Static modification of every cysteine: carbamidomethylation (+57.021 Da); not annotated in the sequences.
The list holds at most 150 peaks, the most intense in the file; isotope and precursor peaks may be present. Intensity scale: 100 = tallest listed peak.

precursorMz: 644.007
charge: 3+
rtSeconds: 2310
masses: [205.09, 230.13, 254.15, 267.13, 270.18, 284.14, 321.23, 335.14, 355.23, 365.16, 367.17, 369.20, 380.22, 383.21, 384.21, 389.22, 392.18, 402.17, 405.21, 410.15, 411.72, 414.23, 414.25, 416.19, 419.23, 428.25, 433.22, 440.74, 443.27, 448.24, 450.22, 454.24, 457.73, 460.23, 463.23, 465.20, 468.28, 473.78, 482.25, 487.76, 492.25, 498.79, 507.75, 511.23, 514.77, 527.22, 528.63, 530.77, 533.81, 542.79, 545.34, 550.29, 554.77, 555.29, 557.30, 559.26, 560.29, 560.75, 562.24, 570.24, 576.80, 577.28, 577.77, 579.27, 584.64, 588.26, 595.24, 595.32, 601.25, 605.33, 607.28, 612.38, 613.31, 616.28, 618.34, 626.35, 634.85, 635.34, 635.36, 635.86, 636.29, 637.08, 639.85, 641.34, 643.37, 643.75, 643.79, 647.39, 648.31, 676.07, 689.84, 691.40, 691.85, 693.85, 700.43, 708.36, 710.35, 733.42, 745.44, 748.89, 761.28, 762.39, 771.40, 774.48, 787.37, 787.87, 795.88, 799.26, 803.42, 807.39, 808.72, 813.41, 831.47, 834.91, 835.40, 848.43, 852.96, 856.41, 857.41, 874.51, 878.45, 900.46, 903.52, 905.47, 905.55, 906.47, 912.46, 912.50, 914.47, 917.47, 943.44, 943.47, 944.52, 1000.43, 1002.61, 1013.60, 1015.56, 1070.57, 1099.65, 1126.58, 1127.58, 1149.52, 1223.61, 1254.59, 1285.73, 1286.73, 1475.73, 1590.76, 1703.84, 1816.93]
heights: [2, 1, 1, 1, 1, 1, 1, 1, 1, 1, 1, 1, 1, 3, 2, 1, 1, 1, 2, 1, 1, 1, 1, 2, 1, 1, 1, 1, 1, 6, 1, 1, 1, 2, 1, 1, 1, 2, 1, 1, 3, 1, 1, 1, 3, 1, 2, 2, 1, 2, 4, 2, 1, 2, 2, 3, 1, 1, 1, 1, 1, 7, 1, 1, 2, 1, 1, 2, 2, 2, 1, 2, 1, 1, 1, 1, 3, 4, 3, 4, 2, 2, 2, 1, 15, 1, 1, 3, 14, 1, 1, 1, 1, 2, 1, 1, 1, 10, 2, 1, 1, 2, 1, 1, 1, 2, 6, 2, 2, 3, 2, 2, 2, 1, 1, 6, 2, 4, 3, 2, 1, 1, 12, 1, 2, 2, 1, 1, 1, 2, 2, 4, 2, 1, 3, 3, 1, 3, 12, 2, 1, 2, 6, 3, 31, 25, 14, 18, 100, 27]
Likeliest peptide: IILDGLRGEDSIAELCR (confident)
Mods: only the fixed ones
Formula: C81H140N24O28S
Monoisotopic mass: 1928.9990 Da
Intensity explained: 39%
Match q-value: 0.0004
From protein: Transposase (CCNA_00661, A0A0H3C6B3)
Position in protein: 55-71
Observed mass: 1928.999 Da
Residues the ladder does not order: G5-R7, G8-D10, S11-I12, L15-C16
Labelled peaks:
y3	448.24
y4-H2O	559.26
b11-NH3^2+	576.80
y4	577.28
y5	648.31
y14-NH3^2+	787.37
y14^2+	795.88
y7	848.43
b16^2+	878.45
y16-NH3^2+	900.46
y10	1149.52
y13	1475.73
y14	1590.76
y15	1703.84
y16	1816.93
Another precursor seems to contribute: WPVGLSTTVAVR [z=2] - b2 284.14, b3 383.21, y5 545.34, y7 733.42, y9 903.52, y11 1099.65

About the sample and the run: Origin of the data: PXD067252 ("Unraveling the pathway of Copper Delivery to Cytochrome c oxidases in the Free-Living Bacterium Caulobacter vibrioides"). The analysed material came from Caulobacter vibrioides NA1000. Conditions of this sample: strain: NA1000; material: whole cells. The peptides result from digestion with trypsin. The instrument was timsTOF Pro.